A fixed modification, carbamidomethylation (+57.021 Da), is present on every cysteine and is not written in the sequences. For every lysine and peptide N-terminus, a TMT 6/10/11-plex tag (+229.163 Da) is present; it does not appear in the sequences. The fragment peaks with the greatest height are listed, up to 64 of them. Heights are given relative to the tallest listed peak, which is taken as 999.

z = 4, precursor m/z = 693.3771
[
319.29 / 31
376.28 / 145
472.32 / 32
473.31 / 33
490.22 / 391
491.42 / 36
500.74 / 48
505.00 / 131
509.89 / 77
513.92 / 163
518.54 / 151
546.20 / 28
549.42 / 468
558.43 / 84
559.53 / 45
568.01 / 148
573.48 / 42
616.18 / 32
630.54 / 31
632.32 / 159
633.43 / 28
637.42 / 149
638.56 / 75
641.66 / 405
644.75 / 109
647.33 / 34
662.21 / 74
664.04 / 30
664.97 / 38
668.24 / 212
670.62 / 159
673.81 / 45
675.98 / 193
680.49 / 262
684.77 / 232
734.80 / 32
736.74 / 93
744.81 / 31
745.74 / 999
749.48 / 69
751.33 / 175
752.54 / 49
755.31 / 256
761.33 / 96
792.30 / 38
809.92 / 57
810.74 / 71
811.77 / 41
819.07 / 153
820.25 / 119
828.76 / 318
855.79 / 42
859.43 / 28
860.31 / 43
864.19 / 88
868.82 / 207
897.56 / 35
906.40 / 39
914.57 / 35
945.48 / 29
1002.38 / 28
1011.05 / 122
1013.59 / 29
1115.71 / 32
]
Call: VEGTEPTTAFNLFVGNLNFNK
Conf.: 99%
Runners-up: -
PTMs: only the fixed ones
Calculated monoisotopic mass: 2769.4743 Da
Backbone bonds with an ion: 12 of 20
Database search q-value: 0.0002
Protein: Nucleolin (NCL, P19338)
Measured neutral mass: 2769.479 Da
Residues the ladder does not order: V1-E5, P6-T7, N11-L12, G15-L17
Fragment annotation: 376.28 y1+, 490.22 y2+, 637.42 y3+, 751.33 y4+, 518.54 y7++, 568.01 y8++, 641.66 y9++, 755.31 y11++, 828.76 y12++, 864.19 y13++, 914.57 y14++, 1013.59 y16++, 1115.71 b9+, 558.43 b9++, 745.74 b12++, 819.07 b13++, 868.82 b14++, 473.31 y2-NH3+, 491.42 y2+ 13C, 638.56 y3+ 13C

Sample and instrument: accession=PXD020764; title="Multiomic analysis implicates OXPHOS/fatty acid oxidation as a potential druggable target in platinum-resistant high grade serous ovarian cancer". Organism: Homo sapiens. The sample: material: cells; health: high grade serous ovarian cancer; extract: acetyl-lysine peptide enrichment (acetylome); multiplexed conditions: cell line pairs (platinum-sensitive and resistant), carboplatin 8 h, 24 h or vehicle, plus bridge channel. The protein sample was treated with trypsin for digestion. The spectra come from Orbitrap Fusion, and fragmentation was by CID. Expect fragment mass errors of up to 0.5 m/z.